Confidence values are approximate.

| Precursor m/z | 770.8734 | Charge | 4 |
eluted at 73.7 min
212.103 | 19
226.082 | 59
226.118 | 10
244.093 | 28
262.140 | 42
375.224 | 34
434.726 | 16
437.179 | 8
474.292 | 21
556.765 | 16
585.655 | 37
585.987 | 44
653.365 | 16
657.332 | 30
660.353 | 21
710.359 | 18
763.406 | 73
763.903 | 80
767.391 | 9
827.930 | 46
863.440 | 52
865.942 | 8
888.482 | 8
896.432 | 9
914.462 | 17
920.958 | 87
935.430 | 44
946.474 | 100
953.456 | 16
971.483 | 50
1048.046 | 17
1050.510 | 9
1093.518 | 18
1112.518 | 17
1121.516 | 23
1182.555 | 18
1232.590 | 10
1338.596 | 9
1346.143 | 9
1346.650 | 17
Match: ENPNLRDNWTDAEGYYRVNIGEVLDK (0.90)
Molecular formula: C134H202N38O46; Bonds covered: 12 of 25; Organism: Homo sapiens
Explained peaks:
m/z 262.140: y2
m/z 375.224: y3
m/z 474.292: y4
m/z 660.353: y6
m/z 653.365: y11++
m/z 763.406: y13++
m/z 827.930: y14++
m/z 863.440: y15++
m/z 920.958: y16++
m/z 971.483: y17++
m/z 946.474: y24+++
m/z 244.093: b2
m/z 953.456: b8
m/z 226.082: b2-H2O
m/z 437.179: b4-H2O
m/z 935.430: b8-H2O
m/z 1121.516: b9-H2O
m/z 1338.596: b11-NH3
m/z 212.103: NP internal
m/z 710.359: PNLRDN internal
m/z 763.903: y13++ iso1

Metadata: Sample origin: Homo sapiens. Sample details: strain: U2OS; treatment: hydroxyurea; time: 2 h; extract: His10-SUMO-2 conjugate purification (denaturing). Protein digestion was performed with trypsin. Fragmentation was carried out by HCD.